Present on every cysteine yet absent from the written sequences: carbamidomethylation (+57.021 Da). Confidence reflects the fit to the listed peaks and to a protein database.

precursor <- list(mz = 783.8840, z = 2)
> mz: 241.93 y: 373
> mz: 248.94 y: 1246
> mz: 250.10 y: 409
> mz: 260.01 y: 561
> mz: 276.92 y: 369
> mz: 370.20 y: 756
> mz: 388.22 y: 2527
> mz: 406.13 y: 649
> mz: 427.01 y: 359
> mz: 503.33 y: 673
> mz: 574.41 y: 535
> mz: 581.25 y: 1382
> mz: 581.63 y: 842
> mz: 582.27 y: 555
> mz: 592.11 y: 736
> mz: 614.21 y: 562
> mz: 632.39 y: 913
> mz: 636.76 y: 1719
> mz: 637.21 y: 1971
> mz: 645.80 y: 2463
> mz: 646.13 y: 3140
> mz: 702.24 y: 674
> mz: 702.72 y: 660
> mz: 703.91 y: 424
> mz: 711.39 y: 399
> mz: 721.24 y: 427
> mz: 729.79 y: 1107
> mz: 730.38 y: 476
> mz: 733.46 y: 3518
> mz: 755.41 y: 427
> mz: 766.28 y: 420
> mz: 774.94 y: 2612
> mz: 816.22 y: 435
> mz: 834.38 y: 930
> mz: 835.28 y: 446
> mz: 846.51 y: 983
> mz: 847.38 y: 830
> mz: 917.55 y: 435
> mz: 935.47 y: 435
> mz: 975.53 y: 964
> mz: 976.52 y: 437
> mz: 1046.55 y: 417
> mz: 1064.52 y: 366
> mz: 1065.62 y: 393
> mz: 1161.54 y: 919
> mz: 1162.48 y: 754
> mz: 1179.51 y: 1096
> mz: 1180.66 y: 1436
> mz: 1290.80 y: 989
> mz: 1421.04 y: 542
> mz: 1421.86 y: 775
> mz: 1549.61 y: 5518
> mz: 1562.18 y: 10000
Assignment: YLEGEEITEDKLK, almost certain
Modifications: none | Elemental formula: C69H111N15O26 | Calculated mass: 1565.7825 Da | Error: -18.5 ppm | Cleavages seen: 8 of 12 | Protein: Elongation factor G (fusA2, K0N8C1) | Protein's organism: Desulfobacula toluolica | Measured neutral mass: 1565.753 Da | Residues whose order the peaks leave open: Y1-L2, G4-E5, K11-K13
Annotated peaks: 733.46 = y6 | 646.13 = y11 2+ | 774.94 = prec-H2O 2+ | 388.22 = b3-H2O or y3 | 636.76 = y11-H2O 2+ | 581.25 = y10 2+ | 1179.51 = b10 | 1290.80 = y11 | 846.51 = y7 | 975.53 = y8 | 834.38 = b7 | 1161.54 = y10 or b10-H2O | 632.39 = y5 | 370.20 = y3-H2O | 503.33 = y4 | 406.13 = b3 | 574.41 = b5-H2O | 835.28 = b7 isotope | 976.52 = y8 isotope | 935.47 = b8 | 917.55 = b8-H2O | 721.24 = b6 | 1046.55 = b9-H2O | 1064.52 = b9

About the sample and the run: This sample is of Desulfobacula toluolica Tol2 origin. The study compares proteomes of the sulfate-reducing bacterium Desulfobacula toluolica Tol2 grown on different organic substrates, as part of a comparative proteogenomic analysis of six Desulfobacteraceae members. Soluble proteins were analysed by gel-free shotgun proteomics for each substrate condition. Experimental condition: strain: Tol2; material: cells. Enzyme: trypsin. MS instrument: Bruker Daltonics amaZon series. Fragments were measured at unit resolution, so match them within 0.5 m/z.